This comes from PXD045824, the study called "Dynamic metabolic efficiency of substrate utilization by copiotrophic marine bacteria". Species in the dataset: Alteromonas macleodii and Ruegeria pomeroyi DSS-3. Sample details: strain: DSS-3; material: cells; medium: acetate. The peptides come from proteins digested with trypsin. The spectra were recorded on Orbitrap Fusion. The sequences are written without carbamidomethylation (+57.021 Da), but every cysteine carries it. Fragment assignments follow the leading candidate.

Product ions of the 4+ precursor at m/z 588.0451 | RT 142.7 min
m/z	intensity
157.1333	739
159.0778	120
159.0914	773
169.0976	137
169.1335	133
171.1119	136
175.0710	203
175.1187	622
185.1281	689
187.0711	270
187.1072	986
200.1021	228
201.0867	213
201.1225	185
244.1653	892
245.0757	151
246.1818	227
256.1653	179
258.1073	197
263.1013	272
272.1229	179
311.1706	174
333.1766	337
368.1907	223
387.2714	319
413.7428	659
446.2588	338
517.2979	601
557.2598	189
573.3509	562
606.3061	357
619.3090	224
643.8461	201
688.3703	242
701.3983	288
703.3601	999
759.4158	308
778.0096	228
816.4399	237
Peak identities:
* 157.1333 = a2
* 185.1281 = b2
* 256.1653 = b3
* 258.1073 = int(DAA)
* 272.1229 = int(AEA)
* 333.1766 = y3
* 368.1907 = int(PAAQ)
* 446.2588 = y4
* 517.2979 = y5
* 619.3090 = b6
* 703.3601 = y7
Assignment: ALAEAYPAAQAVFDEVDAALGEK
ID confidence: good, 90%
PTMs: none; Monoisotopic mass: 2348.1536 Da; Precursor mass error: -1.0 ppm; Taxon: Ruegeria pomeroyi